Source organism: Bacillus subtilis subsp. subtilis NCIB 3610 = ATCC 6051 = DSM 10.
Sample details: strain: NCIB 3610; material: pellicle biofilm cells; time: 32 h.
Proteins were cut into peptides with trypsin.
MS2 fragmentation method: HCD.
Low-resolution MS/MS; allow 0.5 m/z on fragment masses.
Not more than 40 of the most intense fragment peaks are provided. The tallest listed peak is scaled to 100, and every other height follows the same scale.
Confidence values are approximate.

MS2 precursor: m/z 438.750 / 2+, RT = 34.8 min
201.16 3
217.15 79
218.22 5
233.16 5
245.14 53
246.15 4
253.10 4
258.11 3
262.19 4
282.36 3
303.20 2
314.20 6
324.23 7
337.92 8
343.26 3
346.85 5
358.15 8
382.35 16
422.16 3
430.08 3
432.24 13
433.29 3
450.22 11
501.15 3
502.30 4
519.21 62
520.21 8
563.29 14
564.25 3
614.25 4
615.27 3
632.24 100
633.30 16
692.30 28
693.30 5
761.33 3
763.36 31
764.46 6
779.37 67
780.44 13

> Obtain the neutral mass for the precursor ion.
First m/z − 1.00728, then × 2: 875.485 Da.

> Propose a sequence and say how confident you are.
1. PFLSGISR	very strong, 99%

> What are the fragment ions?
y6 632.24, a2 217.15, y7 779.37, y5 519.21, b2 245.14, y6 isotope 633.30, y4 432.24, y7 isotope 780.44, y5 isotope 520.21, y6-H2O 614.25, y2 262.19, y4 isotope 433.29, y7-H2O 761.33, y5-H2O 501.15

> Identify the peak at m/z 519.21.
The ion y5 gives the peak at m/z 519.21; it corresponds to the last 5 residues (SGISR), charge 1+.